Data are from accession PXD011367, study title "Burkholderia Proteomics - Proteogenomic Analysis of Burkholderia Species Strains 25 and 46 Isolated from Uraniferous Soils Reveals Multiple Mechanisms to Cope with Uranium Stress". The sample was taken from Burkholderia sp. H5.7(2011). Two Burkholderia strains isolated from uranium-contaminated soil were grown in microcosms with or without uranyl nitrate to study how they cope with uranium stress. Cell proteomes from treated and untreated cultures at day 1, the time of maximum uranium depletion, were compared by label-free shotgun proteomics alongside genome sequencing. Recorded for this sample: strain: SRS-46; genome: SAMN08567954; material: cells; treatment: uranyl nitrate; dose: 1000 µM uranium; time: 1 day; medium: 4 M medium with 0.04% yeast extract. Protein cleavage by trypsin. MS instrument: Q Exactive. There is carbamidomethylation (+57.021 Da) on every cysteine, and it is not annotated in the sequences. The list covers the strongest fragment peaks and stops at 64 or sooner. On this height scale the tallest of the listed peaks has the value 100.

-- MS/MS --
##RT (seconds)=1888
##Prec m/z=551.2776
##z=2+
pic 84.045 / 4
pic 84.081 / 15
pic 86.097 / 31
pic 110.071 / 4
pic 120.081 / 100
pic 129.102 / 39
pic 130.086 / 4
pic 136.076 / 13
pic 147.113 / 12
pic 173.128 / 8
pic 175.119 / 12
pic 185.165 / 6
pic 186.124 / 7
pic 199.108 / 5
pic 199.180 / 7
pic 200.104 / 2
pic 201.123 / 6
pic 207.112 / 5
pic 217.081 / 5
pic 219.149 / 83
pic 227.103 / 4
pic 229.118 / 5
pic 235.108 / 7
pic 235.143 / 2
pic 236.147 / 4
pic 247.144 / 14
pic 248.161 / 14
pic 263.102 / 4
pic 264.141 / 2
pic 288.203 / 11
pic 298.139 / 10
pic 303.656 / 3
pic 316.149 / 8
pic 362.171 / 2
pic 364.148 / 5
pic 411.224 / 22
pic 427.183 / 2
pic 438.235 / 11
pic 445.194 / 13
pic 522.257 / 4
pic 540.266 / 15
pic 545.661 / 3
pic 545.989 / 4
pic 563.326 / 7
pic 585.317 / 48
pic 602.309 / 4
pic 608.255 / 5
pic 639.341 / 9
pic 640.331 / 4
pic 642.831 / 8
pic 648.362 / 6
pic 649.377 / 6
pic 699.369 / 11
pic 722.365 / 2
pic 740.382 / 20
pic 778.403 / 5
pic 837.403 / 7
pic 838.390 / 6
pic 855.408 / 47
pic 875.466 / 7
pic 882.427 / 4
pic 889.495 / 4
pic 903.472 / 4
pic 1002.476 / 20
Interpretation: VFDTVEYTK
Estimated confidence: almost certain
Alternative assignments: none close
PTMs: none; Calculated monoisotopic mass: 1100.5390 Da; Mass error: +1.5 ppm; Share of listed intensity explained: 68%; Backbone bonds with an ion: 8 of 8; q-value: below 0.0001; Precursor neutral mass: 1100.541 Da; Order not shown by the fragments: none
Peaks accounted for: 147.113 (y_1) | 248.161 (y_2) | 411.224 (y_3) | 540.266 (y_4) | 639.341 (y_5) | 740.382 (y_6) | 855.408 (y_7) | 1002.476 (y_8) | 247.144 (b_2) | 362.171 (b_3) | 129.102 (y_1-H2O) | 130.086 (y_1-NH3) | 522.257 (y_4-H2O) | 722.365 (y_6-H2O) | 837.403 (y_7-H2O) | 838.390 (y_7-NH3) | 219.149 (a_2) | 173.128 (internal-TV-CO) | 201.123 (internal-TV) | 217.081 (internal-DT) | 229.118 (internal-VE) | 235.108 (internal-FD-CO) | 263.102 (internal-FD) | 298.139 (internal-DTV-H2O) | 316.149 (internal-DTV) | 364.148 (internal-FDT) | 445.194 (internal-DTVE) | 84.045 (Imm-E-H2O) | 84.081 (Imm-K-NH3) | 120.081 (Imm-F) | 136.076 (Imm-Y)